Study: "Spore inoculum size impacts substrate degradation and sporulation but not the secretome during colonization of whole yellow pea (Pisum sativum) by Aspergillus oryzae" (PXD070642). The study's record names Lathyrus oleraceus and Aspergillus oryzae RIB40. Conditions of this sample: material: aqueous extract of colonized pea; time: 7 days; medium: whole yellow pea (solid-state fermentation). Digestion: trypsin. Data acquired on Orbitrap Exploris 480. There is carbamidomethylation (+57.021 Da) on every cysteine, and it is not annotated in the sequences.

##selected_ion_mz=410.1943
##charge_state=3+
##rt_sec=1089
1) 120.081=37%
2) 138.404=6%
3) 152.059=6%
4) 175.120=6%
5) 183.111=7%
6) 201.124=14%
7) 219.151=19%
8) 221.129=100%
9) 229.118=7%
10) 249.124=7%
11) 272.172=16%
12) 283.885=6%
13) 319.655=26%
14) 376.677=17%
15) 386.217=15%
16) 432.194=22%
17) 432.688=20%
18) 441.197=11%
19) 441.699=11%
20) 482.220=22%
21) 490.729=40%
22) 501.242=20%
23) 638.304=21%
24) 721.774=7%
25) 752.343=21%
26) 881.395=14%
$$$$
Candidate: TFVENHDNPR
Assignment confidence: confident
PTMs: none | Molecular formula: C52H77N17O18 | Precursor mass error: -1.8 ppm | Matched intensity: 90% | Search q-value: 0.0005 | Neutral mass: 1227.561 Da | Stretches of unproven order: T1-F2
Ions assigned:
mz,ion
120.08,imm. F
175.12,y1
201.12,VE-CO internal
221.13,a2
229.12,VE internal
249.12,b2
272.17,y2
319.66,y5++
376.68,y6++
386.22,y3
432.19,y7-H2O++
432.69,y7-NH3++
441.20,y7++
441.70,y7++ iso1
482.22,y8-NH3++
490.73,y8++
501.24,y4
638.30,y5
752.34,y6
881.40,y7